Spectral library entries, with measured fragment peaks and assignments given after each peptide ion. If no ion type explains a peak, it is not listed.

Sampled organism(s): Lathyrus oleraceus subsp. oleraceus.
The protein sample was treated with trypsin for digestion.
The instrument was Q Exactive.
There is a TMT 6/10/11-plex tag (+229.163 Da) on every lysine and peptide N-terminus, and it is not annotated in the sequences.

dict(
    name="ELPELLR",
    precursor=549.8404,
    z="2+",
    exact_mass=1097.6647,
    peak_list=[
    (112.088,8,"immonium R-NH3"),
    (158.092,15,"y(1)-NH3+"),
    (175.119,71,"y(1)+"),
    (227.103,35,"int. PE"),
    (230.170,45,"intact tag"),
    (271.176,14,"y(2)-NH3+"),
    (331.217,24,"a(1)+"),
    (340.186,41,"int. LPE"),
    (359.212,68,"b(1)+"),
    (401.287,25,"y(3)+"),
    (444.302,16,"a(2)+"),
    (453.271,10,"int. LPEL"),
    (472.297,79,"b(2)+"),
    (569.350,7,"b(3)+"),
    (610.355,13,"y(5)-NH3+"),
    (627.383,28,"y(5)+"),
    (670.397,24,"a(4)+"),
    (698.392,100,"b(4)+"),
    (740.466,32,"y(6)+"),
    (783.481,14,"a(5)+"),
    (811.475,24,"b(5)+"),
    (1098.671,71,"prec+")
]
)
Conf.: 0.99

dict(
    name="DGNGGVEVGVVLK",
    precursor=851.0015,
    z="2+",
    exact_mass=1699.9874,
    peak_list=[
    (230.170,100,"intact tag"),
    (345.197,24,"b(1)+"),
    (376.276,58,"y(1)+"),
    (488.268,11,"a(3)+"),
    (489.360,33,"y(2)+"),
    (516.261,15,"b(3)+"),
    (573.282,12,"b(4)+"),
    (588.429,24,"y(3)+"),
    (602.310,7,"a(5)+"),
    (630.304,46,"b(5)+"),
    (687.494,8,"y(4)+"),
    (701.376,27,"a(6)+"),
    (729.373,31,"b(6)+"),
    (744.518,26,"y(5)+"),
    (830.420,10,"a(7)+"),
    (843.586,17,"y(6)+"),
    (858.415,68,"b(7)+"),
    (929.487,7,"a(8)+"),
    (957.484,25,"b(8)+"),
    (972.627,7,"y(7)+"),
    (1014.508,56,"b(9)+"),
    (1085.578,8,"a(10)+"),
    (1113.567,32,"b(10)+"),
    (1212.649,11,"b(11)+"),
    (1700.996,84,"prec+")
]
)
Conf.: 0.99

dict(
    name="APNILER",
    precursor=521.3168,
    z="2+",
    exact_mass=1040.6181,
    peak_list=[
    (112.087,8,"immonium R-NH3"),
    (158.092,14,"y(1)-NH3+"),
    (175.119,85,"y(1)+"),
    (230.170,100,"intact tag"),
    (273.212,40,"a(1)+"),
    (287.135,8,"y(2)-NH3+"),
    (301.207,56,"b(1)+"),
    (325.187,50,"int. PNI"),
    (400.218,7,"y(3)-NH3+"),
    (417.245,8,"y(3)+"),
    (438.271,9,"int. PNIL"),
    (484.307,14,"a(3)+"),
    (512.303,87,"b(3)+"),
    (597.392,47,"a(4)+"),
    (625.386,57,"b(4)+"),
    (644.371,9,"y(5)+"),
    (724.401,7,"y(6)-NH3+"),
    (738.469,16,"b(5)+"),
    (741.425,53,"y(6)+"),
    (1041.624,86,"prec+")
]
)
Conf.: 0.99